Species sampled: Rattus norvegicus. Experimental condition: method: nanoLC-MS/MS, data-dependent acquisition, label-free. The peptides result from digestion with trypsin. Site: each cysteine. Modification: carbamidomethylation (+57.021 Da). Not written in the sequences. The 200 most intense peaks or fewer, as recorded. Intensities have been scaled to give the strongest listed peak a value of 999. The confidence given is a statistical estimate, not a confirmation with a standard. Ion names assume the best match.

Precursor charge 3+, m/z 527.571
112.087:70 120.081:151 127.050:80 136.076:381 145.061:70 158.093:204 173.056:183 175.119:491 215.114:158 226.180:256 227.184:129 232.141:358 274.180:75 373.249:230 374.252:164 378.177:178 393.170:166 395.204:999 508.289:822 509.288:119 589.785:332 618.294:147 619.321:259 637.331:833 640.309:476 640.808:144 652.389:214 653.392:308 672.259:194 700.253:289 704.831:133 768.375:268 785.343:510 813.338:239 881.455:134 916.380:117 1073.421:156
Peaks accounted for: none
Plausible peptides: not identified